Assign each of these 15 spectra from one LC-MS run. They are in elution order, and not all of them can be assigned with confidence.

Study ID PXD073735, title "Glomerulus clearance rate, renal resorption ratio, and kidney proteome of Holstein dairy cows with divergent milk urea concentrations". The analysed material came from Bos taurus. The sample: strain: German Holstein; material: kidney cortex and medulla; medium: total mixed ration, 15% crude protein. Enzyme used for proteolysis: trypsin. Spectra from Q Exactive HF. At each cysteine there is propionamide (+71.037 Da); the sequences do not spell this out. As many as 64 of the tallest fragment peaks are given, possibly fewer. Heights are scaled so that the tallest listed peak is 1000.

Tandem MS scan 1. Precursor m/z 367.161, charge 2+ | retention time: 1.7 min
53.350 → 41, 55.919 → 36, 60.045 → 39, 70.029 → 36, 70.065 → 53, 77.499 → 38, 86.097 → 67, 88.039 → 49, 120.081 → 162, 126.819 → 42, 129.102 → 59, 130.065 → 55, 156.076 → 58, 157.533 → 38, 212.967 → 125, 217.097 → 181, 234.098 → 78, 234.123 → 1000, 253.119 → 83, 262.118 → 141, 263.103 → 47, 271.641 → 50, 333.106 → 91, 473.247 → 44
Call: unassigned

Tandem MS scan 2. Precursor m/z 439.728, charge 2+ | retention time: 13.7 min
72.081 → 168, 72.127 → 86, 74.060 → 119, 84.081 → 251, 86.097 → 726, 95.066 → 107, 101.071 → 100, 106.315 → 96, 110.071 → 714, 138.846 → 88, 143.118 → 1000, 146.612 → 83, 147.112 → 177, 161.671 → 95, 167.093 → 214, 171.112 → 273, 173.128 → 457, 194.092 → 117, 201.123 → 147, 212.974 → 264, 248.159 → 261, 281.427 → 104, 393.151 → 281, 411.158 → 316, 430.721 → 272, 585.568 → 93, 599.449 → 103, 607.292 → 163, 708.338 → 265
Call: GLTTEETK (fair, 65%)
Assignments:
72.081 → 168 <n/a>, 72.127 → 86 <n/a>, 74.060 → 119 <imm T>, 84.081 → 251 <imm K-NH3>, 86.097 → 726 <imm L/I>, 95.066 → 107 <n/a>, 101.071 → 100 <n/a>, 106.315 → 96 <n/a>, 110.071 → 714 <n/a>, 138.846 → 88 <n/a>, 143.118 → 1000 <a2>, 146.612 → 83 <n/a>, 147.112 → 177 <y1>, 161.671 → 95 <n/a>, 167.093 → 214 <n/a>, 171.112 → 273 <b2>, 173.128 → 457 <n/a>, 194.092 → 117 <n/a>, 201.123 → 147 <n/a>, 212.974 → 264 <n/a>, 248.159 → 261 <y2>, 281.427 → 104 <n/a>, 393.151 → 281 <n/a>, 411.158 → 316 <n/a>, 430.721 → 272 <precursor-H2O 2+>, 585.568 → 93 <n/a>, 599.449 → 103 <n/a>, 607.292 → 163 <y5>, 708.338 → 265 <y6>

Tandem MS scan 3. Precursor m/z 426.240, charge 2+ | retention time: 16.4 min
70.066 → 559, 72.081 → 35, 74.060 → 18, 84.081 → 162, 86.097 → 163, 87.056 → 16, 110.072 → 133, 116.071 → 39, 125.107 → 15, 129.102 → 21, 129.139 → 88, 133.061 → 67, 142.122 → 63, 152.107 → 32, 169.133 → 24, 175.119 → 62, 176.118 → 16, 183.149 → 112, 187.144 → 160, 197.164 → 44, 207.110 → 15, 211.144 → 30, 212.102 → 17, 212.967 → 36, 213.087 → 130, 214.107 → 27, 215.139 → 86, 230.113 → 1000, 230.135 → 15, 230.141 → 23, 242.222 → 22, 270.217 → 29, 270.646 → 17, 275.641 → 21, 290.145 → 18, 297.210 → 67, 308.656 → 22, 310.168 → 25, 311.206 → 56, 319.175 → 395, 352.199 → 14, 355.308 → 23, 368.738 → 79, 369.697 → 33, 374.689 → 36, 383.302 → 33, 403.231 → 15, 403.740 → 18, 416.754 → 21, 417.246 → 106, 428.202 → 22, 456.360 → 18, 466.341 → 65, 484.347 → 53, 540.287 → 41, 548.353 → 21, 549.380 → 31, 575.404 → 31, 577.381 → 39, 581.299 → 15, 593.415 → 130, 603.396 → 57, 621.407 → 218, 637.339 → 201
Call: LTPIHDR (tentative, 50%)
Assignments:
70.066 → 559 <imm P>, 72.081 → 35 <n/a>, 74.060 → 18 <imm T>, 84.081 → 162 <n/a>, 86.097 → 163 <imm L/I>, 87.056 → 16 <n/a>, 110.072 → 133 <imm H>, 116.071 → 39 <n/a>, 125.107 → 15 <n/a>, 129.102 → 21 <n/a>, 129.139 → 88 <n/a>, 133.061 → 67 <n/a>, 142.122 → 63 <n/a>, 152.107 → 32 <n/a>, 169.133 → 24 <n/a>, 175.119 → 62 <y1>, 176.118 → 16 <n/a>, 183.149 → 112 <n/a>, 187.144 → 160 <a2>, 197.164 → 44 <n/a>, 207.110 → 15 <n/a>, 211.144 → 30 <n/a>, 212.102 → 17 <n/a>, 212.967 → 36 <n/a>, 213.087 → 130 <n/a>, 214.107 → 27 <n/a>, 215.139 → 86 <b2>, 230.113 → 1000 <n/a>, 230.135 → 15 <n/a>, 230.141 → 23 <n/a>, 242.222 → 22 <n/a>, 270.217 → 29 <n/a>, 270.646 → 17 <y4 2+>, 275.641 → 21 <n/a>, 290.145 → 18 <y2>, 297.210 → 67 <n/a>, 308.656 → 22 <n/a>, 310.168 → 25 <y5-H2O 2+>, 311.206 → 56 <n/a>, 319.175 → 395 <y5 2+>, 352.199 → 14 <n/a>, 355.308 → 23 <n/a>, 368.738 → 79 <n/a>, 369.697 → 33 <y6 2+>, 374.689 → 36 <n/a>, 383.302 → 33 <n/a>, 403.231 → 15 <n/a>, 403.740 → 18 <n/a>, 416.754 → 21 <n/a>, 417.246 → 106 <n/a>, 428.202 → 22 <n/a>, 456.360 → 18 <n/a>, 466.341 → 65 <n/a>, 484.347 → 53 <n/a>, 540.287 → 41 <y4>, 548.353 → 21 <n/a>, 549.380 → 31 <n/a>, 575.404 → 31 <n/a>, 577.381 → 39 <n/a>, 581.299 → 15 <n/a>, 593.415 → 130 <n/a>, 603.396 → 57 <n/a>, 621.407 → 218 <n/a>, 637.339 → 201 <y5>

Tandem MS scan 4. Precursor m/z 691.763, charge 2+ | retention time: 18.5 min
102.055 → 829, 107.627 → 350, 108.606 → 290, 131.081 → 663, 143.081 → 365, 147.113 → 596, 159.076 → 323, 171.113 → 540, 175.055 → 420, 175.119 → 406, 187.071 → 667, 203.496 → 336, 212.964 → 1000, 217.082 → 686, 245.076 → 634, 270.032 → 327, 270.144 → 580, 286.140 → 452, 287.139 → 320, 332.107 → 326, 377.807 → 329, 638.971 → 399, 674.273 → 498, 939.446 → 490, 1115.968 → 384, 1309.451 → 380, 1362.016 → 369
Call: unknown

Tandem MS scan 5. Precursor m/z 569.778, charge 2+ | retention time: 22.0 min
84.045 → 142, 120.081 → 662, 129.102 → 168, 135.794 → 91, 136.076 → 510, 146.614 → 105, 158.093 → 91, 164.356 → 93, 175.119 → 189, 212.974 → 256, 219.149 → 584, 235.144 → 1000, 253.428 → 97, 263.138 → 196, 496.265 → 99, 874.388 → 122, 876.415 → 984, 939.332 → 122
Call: unidentified

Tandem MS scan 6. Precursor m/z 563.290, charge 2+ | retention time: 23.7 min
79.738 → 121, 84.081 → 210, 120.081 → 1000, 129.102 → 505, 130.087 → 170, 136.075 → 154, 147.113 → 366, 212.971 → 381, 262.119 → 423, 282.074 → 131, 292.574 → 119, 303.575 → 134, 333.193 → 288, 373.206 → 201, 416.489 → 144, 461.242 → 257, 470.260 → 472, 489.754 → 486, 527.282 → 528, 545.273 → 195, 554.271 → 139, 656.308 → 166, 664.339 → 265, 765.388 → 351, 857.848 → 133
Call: FNPVSFTWK (fair, 80%)
Assignments:
79.738 → 121 <n/a>, 84.081 → 210 <imm K-NH3>, 120.081 → 1000 <imm F>, 129.102 → 505 <y1-H2O>, 130.087 → 170 <y1-NH3>, 136.075 → 154 <n/a>, 147.113 → 366 <y1>, 212.971 → 381 <n/a>, 262.119 → 423 <b2>, 282.074 → 131 <n/a>, 292.574 → 119 <n/a>, 303.575 → 134 <n/a>, 333.193 → 288 <y2>, 373.206 → 201 <n/a>, 416.489 → 144 <n/a>, 461.242 → 257 <n/a>, 470.260 → 472 <n/a>, 489.754 → 486 <y8 2+>, 527.282 → 528 <n/a>, 545.273 → 195 <b5>, 554.271 → 139 <n/a>, 656.308 → 166 <n/a>, 664.339 → 265 <n/a>, 765.388 → 351 <n/a>, 857.848 → 133 <n/a>

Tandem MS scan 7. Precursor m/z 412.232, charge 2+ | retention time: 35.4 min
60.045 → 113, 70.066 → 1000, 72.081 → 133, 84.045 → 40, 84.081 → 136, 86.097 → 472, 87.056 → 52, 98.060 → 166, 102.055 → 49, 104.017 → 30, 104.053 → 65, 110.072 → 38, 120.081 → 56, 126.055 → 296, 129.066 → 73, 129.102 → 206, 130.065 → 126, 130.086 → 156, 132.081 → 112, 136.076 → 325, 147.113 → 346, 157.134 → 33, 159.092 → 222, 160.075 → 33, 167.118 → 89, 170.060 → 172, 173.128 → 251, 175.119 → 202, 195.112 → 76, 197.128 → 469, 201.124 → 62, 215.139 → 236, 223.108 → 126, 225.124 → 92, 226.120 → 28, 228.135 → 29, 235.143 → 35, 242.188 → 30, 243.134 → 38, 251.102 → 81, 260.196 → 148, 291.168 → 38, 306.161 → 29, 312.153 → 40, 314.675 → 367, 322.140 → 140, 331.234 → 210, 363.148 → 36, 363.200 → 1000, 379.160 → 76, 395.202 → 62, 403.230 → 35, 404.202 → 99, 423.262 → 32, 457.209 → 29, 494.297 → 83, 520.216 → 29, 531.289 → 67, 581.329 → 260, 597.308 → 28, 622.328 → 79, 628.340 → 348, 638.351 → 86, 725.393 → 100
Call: EISYAIK (good, 85%)
PTMs: none
Monoisotopic mass: 822.4487 Da
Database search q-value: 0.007
Order not fixed by the main ion series: E1-I2
Assignments:
60.045 → 113 <imm S>, 70.066 → 1000 <n/a>, 72.081 → 133 <n/a>, 84.045 → 40 <imm E-H2O>, 84.081 → 136 <imm K-NH3>, 86.097 → 472 <imm L/I>, 87.056 → 52 <n/a>, 98.060 → 166 <n/a>, 102.055 → 49 <a1>, 104.017 → 30 <n/a>, 104.053 → 65 <n/a>, 110.072 → 38 <n/a>, 120.081 → 56 <n/a>, 126.055 → 296 <n/a>, 129.066 → 73 <n/a>, 129.102 → 206 <y1-H2O>, 130.065 → 126 <n/a>, 130.086 → 156 <y1-NH3>, 132.081 → 112 <n/a>, 136.076 → 325 <imm Y>, 147.113 → 346 <y1>, 157.134 → 33 <n/a>, 159.092 → 222 <n/a>, 160.075 → 33 <n/a>, 167.118 → 89 <n/a>, 170.060 → 172 <n/a>, 173.128 → 251 <n/a>, 175.119 → 202 <n/a>, 195.112 → 76 <n/a>, 197.128 → 469 <n/a>, 201.124 → 62 <n/a>, 215.139 → 236 <a2>, 223.108 → 126 <n/a>, 225.124 → 92 <b2-H2O>, 226.120 → 28 <n/a>, 228.135 → 29 <n/a>, 235.143 → 35 <n/a>, 242.188 → 30 <y2-H2O>, 243.134 → 38 <b2>, 251.102 → 81 <n/a>, 260.196 → 148 <y2>, 291.168 → 38 <y5 2+>, 306.161 → 29 <n/a>, 312.153 → 40 <b3-H2O>, 314.675 → 367 <n/a>, 322.140 → 140 <int. SYA>, 331.234 → 210 <y3>, 363.148 → 36 <n/a>, 363.200 → 1000 <n/a>, 379.160 → 76 <n/a>, 395.202 → 62 <n/a>, 403.230 → 35 <precursor-H2O 2+>, 404.202 → 99 <n/a>, 423.262 → 32 <n/a>, 457.209 → 29 <n/a>, 494.297 → 83 <y4>, 520.216 → 29 <n/a>, 531.289 → 67 <n/a>, 581.329 → 260 <y5>, 597.308 → 28 <n/a>, 622.328 → 79 <n/a>, 628.340 → 348 <n/a>, 638.351 → 86 <n/a>, 725.393 → 100 <n/a>

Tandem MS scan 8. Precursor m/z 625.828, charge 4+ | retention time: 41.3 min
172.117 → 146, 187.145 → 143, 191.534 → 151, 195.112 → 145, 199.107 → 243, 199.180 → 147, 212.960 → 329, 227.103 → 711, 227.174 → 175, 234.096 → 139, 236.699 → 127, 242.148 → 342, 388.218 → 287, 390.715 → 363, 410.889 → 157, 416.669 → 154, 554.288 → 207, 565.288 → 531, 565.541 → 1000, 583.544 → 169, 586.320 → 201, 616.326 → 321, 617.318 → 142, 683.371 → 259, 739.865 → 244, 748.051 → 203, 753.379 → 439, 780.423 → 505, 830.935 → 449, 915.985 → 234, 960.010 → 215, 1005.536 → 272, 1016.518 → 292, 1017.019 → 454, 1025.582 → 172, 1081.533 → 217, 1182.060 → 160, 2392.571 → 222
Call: none found
Several fragments fit a peptide of similar m/z: LGAPENSGISTLEHGQKPPPTPSGK (4+, m/z 625.58): 242.148 = b3, 388.218 = y4, 586.320 = y6, 683.371 = y7, 780.423 = y8

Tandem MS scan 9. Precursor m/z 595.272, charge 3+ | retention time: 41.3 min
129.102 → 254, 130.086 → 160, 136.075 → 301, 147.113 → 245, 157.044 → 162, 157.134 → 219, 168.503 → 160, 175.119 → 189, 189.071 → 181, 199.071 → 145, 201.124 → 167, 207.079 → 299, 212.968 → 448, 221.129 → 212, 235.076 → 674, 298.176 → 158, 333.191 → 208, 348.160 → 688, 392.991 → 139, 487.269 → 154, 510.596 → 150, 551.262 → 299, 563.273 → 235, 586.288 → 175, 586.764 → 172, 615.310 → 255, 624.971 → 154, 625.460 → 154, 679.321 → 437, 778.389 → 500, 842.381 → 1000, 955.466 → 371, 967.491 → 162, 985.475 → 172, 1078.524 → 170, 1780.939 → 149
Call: none found

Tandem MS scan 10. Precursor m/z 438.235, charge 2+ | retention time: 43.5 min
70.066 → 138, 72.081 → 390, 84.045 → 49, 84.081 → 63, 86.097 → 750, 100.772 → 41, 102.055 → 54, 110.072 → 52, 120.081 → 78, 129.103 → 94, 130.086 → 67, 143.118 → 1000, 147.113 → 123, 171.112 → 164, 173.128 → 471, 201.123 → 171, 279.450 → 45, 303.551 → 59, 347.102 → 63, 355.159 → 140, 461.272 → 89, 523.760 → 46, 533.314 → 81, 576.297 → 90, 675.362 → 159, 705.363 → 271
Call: no peptide assigned

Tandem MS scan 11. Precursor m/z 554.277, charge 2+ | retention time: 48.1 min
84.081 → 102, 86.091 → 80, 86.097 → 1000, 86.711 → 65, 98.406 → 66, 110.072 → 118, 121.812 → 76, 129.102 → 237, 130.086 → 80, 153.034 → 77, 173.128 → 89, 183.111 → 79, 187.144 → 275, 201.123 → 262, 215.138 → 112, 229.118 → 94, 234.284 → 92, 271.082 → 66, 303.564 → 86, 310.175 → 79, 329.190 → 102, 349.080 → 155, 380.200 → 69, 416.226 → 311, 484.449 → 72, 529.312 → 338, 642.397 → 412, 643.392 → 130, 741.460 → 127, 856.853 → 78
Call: KTSPYDSGPR (tentative, 60%)
Assignments:
84.081 → 102 <imm K-NH3>, 86.091 → 80 <n/a>, 86.097 → 1000 <n/a>, 86.711 → 65 <n/a>, 98.406 → 66 <n/a>, 110.072 → 118 <n/a>, 121.812 → 76 <n/a>, 129.102 → 237 <n/a>, 130.086 → 80 <n/a>, 153.034 → 77 <n/a>, 173.128 → 89 <n/a>, 183.111 → 79 <n/a>, 187.144 → 275 <n/a>, 201.123 → 262 <n/a>, 215.138 → 112 <n/a>, 229.118 → 94 <n/a>, 234.284 → 92 <n/a>, 271.082 → 66 <n/a>, 303.564 → 86 <n/a>, 310.175 → 79 <n/a>, 329.190 → 102 <y3>, 349.080 → 155 <n/a>, 380.200 → 69 <n/a>, 416.226 → 311 <y4>, 484.449 → 72 <n/a>, 529.312 → 338 <n/a>, 642.397 → 412 <n/a>, 643.392 → 130 <n/a>, 741.460 → 127 <n/a>, 856.853 → 78 <n/a>

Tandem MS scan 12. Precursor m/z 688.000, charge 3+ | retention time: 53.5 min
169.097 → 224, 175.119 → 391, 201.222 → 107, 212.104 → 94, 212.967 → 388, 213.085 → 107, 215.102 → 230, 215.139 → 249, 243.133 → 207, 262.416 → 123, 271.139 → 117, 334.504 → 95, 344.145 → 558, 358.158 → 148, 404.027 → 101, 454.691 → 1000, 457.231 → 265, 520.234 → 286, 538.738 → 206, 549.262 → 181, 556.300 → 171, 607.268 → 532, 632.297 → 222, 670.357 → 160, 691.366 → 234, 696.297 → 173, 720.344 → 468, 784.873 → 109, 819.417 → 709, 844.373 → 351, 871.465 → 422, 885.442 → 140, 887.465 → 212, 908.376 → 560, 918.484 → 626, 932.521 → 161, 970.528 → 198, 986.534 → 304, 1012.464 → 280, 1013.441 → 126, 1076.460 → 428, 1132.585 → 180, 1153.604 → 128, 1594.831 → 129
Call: no confident match
Several fragments fit a peptide of similar m/z: VDEIVVLSGDNSK (2+, m/z 687.86): 215.102 = b2, 344.145 = b3, 457.231 = b4, 520.234 = y5, 556.300 = b5, 607.268 = y6, 819.417 = y8, 918.484 = y9

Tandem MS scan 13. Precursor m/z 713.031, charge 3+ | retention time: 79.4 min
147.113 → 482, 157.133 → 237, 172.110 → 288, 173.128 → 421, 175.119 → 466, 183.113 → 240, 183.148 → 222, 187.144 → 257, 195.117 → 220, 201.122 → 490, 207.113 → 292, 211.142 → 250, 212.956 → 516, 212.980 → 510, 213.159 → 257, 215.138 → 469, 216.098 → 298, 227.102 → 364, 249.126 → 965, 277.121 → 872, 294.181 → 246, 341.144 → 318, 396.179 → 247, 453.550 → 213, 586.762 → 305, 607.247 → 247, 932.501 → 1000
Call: unknown

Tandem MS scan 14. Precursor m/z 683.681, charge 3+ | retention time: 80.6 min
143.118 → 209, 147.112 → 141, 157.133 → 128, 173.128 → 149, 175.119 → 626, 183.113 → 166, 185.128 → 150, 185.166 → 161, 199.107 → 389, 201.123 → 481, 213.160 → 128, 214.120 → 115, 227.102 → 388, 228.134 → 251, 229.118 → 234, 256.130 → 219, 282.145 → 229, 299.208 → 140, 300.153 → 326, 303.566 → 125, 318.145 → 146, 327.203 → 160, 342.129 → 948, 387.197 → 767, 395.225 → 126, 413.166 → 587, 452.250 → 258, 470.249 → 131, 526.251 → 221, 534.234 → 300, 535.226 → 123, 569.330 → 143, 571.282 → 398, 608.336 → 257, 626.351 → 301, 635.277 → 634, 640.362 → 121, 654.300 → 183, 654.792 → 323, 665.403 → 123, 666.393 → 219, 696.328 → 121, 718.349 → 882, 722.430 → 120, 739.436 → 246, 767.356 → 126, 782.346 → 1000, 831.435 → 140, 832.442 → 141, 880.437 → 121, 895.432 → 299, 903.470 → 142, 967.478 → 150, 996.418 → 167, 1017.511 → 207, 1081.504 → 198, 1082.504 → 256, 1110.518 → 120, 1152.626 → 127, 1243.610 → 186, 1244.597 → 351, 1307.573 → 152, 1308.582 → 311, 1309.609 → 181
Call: none found
Several fragments fit a peptide of similar m/z: EVALGVGIPEDAIFTM(ox)PDR (3+, m/z 682.68): 175.119 = y1, 229.118 = b2, 300.153 = b3, 387.197 = y3, 534.234 = y4, 569.330 = b6, 626.351 = b7, 635.277 = y5, 739.436 = b8, 782.346 = y6, 895.432 = y7, 1081.504 = y9

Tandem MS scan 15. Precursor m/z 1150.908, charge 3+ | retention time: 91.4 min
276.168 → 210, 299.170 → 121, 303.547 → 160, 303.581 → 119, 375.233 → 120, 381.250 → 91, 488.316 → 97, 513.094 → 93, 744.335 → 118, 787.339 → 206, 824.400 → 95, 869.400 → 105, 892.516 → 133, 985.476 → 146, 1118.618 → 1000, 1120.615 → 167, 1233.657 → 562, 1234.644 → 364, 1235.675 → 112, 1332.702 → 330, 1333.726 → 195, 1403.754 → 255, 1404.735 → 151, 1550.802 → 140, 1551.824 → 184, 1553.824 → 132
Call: none found